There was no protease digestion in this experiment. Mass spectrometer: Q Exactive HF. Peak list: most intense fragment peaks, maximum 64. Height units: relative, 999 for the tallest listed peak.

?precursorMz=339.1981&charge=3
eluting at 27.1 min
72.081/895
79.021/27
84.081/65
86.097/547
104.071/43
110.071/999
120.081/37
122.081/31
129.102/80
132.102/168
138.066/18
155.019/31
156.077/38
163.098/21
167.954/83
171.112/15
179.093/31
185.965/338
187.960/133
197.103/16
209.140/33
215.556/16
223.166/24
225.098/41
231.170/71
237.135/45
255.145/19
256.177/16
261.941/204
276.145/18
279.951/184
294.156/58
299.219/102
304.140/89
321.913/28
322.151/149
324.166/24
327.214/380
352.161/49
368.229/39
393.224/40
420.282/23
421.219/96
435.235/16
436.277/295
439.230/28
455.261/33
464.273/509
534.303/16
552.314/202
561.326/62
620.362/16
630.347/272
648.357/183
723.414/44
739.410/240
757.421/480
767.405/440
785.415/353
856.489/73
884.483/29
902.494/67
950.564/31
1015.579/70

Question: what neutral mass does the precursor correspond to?
1014.572 Da, found by subtracting 1.00728 from the m/z and multiplying the difference by 3.

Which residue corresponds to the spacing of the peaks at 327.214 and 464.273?
The gap comes to 137.059. The residue that fits is histidine (H), residue mass 137.059.

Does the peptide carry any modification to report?
No, none to report.

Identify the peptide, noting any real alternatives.
RVAHPSHVL
Assignment confidence: near certain
Close rivals: none found

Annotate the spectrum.
72.08 = immonium V, 86.10 = immonium L/I, 110.07 = immonium H, 120.08 = b2-NH3²⁺, 132.10 = y1, 171.11 = VA internal, 197.10 = SH-CO internal, 209.14 = HV-CO internal, 225.10 = SH internal, 231.17 = y2, 237.14 = HV internal, 256.18 = b2, 299.22 = a3, 304.14 = HPS-H2O internal, 322.15 = HPS internal, 324.17 = SHV internal, 327.21 = b3, 368.23 = y3, 421.22 = PSHV internal, 436.28 = a4, 455.26 = y4, 464.27 = b4, 534.30 = y5-H2O, 552.31 = y5, 561.33 = b5, 620.36 = a6, 630.35 = b6-H2O, 648.36 = b6, 757.42 = a7, 767.41 = b7-H2O, 785.42 = b7, 856.49 = a8, 884.48 = b8, 1015.58 = parent